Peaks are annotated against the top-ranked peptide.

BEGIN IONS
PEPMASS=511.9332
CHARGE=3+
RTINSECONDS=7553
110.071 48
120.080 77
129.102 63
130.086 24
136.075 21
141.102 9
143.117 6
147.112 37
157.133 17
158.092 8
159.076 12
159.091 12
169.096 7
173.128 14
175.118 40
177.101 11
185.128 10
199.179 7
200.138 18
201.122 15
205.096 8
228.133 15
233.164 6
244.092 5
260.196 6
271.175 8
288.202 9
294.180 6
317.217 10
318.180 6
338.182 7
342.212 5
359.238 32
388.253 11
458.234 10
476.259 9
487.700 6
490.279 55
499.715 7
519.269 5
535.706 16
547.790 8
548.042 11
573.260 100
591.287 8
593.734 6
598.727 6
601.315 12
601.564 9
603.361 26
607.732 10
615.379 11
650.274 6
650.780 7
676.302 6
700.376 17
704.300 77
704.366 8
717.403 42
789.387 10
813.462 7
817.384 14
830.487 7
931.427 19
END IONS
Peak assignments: [(175.118, "y1 +R"), (288.202, "y2 +L"), (359.238, "y3 +A"), (490.279, "y4 +M"), (603.361, "y5 +L"), (717.403, "y6 +N"), (830.487, "y7 +L"), (458.234, "b4"), (573.260, "b5 +D"), (704.300, "b6 +M"), (817.384, "b7 +L"), (931.427, "b8 +N"), (158.092, "y1-NH3"), (271.175, "y2-NH3"), (342.212, "y3-NH3"), (700.376, "y6-NH3"), (813.462, "y7-NH3"), (120.080, "b2-NH3^2"), (676.302, "a6"), (789.387, "a7"), (157.133, "internal AL-CO"), (185.128, "internal AL"), (200.138, "internal LN-CO"), (228.133, "internal LN")]
Matches:
1. RVSDDMLNLMALR - high, 99%
Mods: none
Calculated mass: 1532.7803 Da
Mass error: -1.7 ppm
Bond coverage: 9 of 12
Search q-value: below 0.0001
From protein: Zgc:136872 (LOC115565930, A0A671WTC6)
Protein positions: 555-567
Taxon: Sparus aurata
Neutral mass: 1532.778 Da

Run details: The specimen is from Sparus aurata. Sample details: material: skin mucus; treatment: hypoxia. Enzymatic digestion was performed using trypsin. Data were collected on Q Exactive.